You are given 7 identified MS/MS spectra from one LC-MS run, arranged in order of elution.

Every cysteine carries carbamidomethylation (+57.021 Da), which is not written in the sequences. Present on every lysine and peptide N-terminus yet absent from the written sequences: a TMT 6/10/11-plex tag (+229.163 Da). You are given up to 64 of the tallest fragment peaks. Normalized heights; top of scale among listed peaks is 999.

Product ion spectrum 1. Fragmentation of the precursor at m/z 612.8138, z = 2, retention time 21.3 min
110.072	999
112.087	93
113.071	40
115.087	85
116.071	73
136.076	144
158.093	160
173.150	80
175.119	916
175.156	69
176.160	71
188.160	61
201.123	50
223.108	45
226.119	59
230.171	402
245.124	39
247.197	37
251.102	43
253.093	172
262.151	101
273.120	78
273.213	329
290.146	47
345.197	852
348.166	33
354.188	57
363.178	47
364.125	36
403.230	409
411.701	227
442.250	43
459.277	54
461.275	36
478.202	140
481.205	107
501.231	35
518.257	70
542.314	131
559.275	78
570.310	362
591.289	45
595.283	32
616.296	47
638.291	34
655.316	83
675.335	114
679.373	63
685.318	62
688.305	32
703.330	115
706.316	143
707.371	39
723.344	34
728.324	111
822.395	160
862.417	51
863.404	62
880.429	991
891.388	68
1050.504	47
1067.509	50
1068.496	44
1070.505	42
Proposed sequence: DPQHDLDR, secure
Formula: C48[13C]4H82N15[15N]O18
Fragment matches: 110.07: imm. H, 112.09: imm. R-NH3, 158.09: y1-NH3, 175.12: y1, 226.12: PQ internal, 230.17: intact tag, 253.09: HD internal, 273.12: y2-NH3, 290.15: y2, 345.20: b1, 354.19: b4++, 363.18: PQH internal, 403.23: y3, 411.70: b5++, 442.25: b2, 478.20: PQHD internal, 481.21: HDLD internal, 501.23: y4-NH3, 518.26: y4, 542.31: a3, 570.31: b3, 591.29: PQHDL internal, 638.29: y5-NH3, 655.32: y5, 679.37: a4, 706.32: PQHDLD internal, 707.37: b4, 822.40: b5, 862.42: y7-H2O, 863.40: y7-NH3, 880.43: y7, 1050.50: b7

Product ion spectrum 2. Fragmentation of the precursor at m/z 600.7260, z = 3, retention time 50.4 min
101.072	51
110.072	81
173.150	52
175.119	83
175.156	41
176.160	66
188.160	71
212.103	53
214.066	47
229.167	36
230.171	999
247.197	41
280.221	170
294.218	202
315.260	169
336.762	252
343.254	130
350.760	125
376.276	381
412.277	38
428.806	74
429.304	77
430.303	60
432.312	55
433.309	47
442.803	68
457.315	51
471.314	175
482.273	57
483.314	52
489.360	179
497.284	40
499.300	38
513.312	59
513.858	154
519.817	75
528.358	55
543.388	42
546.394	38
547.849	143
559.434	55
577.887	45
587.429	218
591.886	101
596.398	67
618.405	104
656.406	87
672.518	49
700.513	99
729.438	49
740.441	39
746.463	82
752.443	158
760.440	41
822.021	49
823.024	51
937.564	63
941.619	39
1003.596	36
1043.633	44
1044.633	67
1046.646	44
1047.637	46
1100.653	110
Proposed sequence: KIPSGLQELK, secure
Formula: C74[13C]12H149N16[15N]3O21
Fragment matches: 101.07: imm. Q, 230.17: intact tag, 294.22: b1++, 350.76: b2++, 376.28: y1, 442.80: b4++, 471.31: b5++, 489.36: y2, 559.43: a1, 587.43: b1, 591.89: b7++, 618.41: y3, 656.41: b8++, 672.52: a2, 700.51: b2, 729.44: y4-NH3, 746.46: y4, 941.62: b5, 1003.60: y7, 1100.65: y8

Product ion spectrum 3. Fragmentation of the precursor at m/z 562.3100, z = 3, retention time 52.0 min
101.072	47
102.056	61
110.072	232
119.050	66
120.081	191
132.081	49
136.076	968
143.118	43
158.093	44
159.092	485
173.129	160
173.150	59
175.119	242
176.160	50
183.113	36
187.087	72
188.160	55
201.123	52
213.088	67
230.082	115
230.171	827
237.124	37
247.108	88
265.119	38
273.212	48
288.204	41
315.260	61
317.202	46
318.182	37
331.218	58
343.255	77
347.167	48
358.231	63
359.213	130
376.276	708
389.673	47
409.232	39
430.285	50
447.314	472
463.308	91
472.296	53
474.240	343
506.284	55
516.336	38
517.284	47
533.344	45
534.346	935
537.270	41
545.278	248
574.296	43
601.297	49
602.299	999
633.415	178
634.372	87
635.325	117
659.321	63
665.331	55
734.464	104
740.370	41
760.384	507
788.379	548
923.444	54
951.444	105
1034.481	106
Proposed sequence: EDAGWYTVSAK, probable
Formula: C71[13C]8H119N15[15N]2O23
Fragment matches: 102.06: imm. E, 136.08: imm. Y, 159.09: imm. W, 173.13: TV-CO internal, 183.11: TV-H2O internal, 201.12: TV internal, 230.17: intact tag, 237.12: YT-CO internal, 247.11: YT-H2O internal, 265.12: YT internal, 331.22: a1, 359.21: b1, 376.28: y1, 430.29: y2-NH3, 447.31: y2, 474.24: b2, 516.34: y3-H2O, 517.28: a3, 534.35: y3, 545.28: b3, 602.30: b4, 633.42: y4, 734.46: y5, 760.38: a5, 788.38: b5, 923.44: a6, 951.44: b6, 1034.48: b7-H2O

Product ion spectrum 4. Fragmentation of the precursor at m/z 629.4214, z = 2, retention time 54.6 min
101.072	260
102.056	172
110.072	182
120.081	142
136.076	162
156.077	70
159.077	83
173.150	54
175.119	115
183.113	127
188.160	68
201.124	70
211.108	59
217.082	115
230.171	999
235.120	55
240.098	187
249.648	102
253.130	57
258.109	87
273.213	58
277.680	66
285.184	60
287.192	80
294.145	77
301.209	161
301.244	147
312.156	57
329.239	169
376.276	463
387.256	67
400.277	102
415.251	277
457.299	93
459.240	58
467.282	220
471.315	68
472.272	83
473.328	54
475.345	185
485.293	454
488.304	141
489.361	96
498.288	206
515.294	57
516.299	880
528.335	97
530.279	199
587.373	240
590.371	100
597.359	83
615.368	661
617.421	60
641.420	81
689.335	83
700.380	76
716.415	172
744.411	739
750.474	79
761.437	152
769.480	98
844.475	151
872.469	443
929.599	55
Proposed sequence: VAAGLQIK, probable
Formula: C52[13C]8H106N12[15N]2O14
Fragment matches: 101.07: imm. Q, 230.17: intact tag, 301.24: a1, 329.24: b1, 376.28: y1, 400.28: b2, 471.32: b3, 489.36: y2, 528.34: b4, 617.42: y3, 641.42: b5, 769.48: b6, 929.60: y7

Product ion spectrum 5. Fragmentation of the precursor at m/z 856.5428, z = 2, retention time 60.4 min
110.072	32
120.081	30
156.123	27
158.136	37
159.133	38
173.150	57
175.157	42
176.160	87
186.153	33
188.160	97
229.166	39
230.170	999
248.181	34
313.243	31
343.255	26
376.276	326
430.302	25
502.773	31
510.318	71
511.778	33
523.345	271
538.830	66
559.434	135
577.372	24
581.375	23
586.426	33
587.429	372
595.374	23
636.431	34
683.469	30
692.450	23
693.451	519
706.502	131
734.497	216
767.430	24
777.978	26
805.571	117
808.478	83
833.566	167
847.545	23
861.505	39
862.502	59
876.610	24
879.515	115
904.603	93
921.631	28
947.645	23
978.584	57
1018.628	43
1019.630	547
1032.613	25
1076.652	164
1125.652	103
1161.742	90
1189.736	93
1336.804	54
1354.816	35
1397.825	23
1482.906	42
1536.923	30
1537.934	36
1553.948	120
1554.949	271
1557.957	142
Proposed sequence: KFVADGIFK, secure
Formula: C74[13C]12H137N14[15N]3O18
Fragment matches: 120.08: imm. F, 230.17: intact tag, 376.28: y1, 510.32: b5++, 523.35: y2, 538.83: b6++, 559.43: a1, 587.43: b1, 595.37: b7++, 636.43: y3, 693.45: y4, 706.50: a2, 734.50: b2, 805.57: a3, 808.48: y5, 833.57: b3, 861.51: y6-H2O, 876.61: a4, 879.52: y6, 904.60: b4, 978.58: y7, 1019.63: b5, 1076.65: b6, 1125.65: y8, 1161.74: a7, 1189.74: b7, 1336.80: b8

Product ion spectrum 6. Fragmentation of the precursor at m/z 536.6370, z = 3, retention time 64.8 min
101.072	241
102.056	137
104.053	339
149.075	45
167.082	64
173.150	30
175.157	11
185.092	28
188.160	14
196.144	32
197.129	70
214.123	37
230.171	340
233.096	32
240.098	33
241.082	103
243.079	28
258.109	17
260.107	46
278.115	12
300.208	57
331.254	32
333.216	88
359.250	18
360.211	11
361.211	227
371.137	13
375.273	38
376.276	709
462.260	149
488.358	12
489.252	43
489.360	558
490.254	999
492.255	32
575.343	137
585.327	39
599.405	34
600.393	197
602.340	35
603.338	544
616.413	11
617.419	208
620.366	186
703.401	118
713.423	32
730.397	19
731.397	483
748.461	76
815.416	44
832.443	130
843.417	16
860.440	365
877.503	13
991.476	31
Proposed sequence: MELQEMQLK, secure
Formula: C64[13C]8H124N14[15N]2O20S2
Fragment matches: 101.07: imm. Q, 102.06: imm. E, 104.05: imm. M, 230.17: intact tag, 240.10: QE-H2O internal, 258.11: QE internal, 260.11: MQ internal, 333.22: a1, 359.25: y1-NH3, 361.21: b1, 376.28: y1, 462.26: a2, 489.36: y2, 490.25: b2, 575.34: a3, 585.33: b3-H2O, 599.41: y3-H2O, 600.39: y3-NH3, 603.34: b3, 617.42: y3, 703.40: a4, 731.40: b4, 748.46: y4, 832.44: a5, 843.42: b5-NH3, 860.44: b5, 877.50: y5, 991.48: b6

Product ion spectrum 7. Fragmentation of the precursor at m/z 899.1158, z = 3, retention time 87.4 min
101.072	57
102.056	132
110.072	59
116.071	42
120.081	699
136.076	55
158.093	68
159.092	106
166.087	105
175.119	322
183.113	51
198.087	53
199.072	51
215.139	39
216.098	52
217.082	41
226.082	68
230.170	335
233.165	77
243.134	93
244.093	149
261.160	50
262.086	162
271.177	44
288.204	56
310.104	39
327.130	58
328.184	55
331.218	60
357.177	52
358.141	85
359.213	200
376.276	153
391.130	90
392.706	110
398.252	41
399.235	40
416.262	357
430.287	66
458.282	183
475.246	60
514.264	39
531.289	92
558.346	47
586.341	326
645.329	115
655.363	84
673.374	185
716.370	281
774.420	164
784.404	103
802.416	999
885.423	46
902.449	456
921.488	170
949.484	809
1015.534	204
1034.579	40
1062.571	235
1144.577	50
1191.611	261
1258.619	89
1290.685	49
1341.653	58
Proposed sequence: EVQSEFIEVM(+15.99)NEIWANDQIR, secure
Formula: C115[13C]4H184N29[15N]O39S
Fragment matches: 101.07: imm. Q, 102.06: imm. E, 120.08: imm. F, 158.09: y1-NH3, 159.09: imm. W, 175.12: y1, 198.09: QS-H2O internal, 199.07: SE-H2O internal, 215.14: IE-CO internal, 216.10: QS internal, 217.08: SE internal, 226.08: NE-H2O internal, 230.17: intact tag, 233.17: FI-CO internal, 243.13: IE internal, 244.09: NE internal, 261.16: FI internal, 262.09: M(+15.99)N internal, 271.18: y2-NH3, 288.20: y2, 331.22: a1, 357.18: NEI internal, 359.21: b1, 391.13: M(+15.99)NE internal, 398.25: y3-H2O, 399.24: y3-NH3, 416.26: y3, 430.29: a2, 458.28: b2, 514.26: y4-NH3, 531.29: y4, 558.35: a3, 586.34: b3, 645.33: y5, 655.36: b4-H2O, 673.37: b4, 716.37: y6, 774.42: a5, 784.40: b5-H2O, 802.42: b5, 885.42: y7-NH3, 902.45: y7, 921.49: a6, 949.48: b6, 1015.53: y8, 1034.58: a7, 1062.57: b7, 1144.58: y9, 1191.61: b8, 1258.62: y10, 1290.69: b9, 1341.65: y11-CH4SO

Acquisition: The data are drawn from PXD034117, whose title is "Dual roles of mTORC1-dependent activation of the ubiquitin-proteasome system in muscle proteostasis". The sample comes from Mus musculus. Sample details: material: skeletal muscle. Digest: trypsin. Mass spectrometer: Q Exactive HF.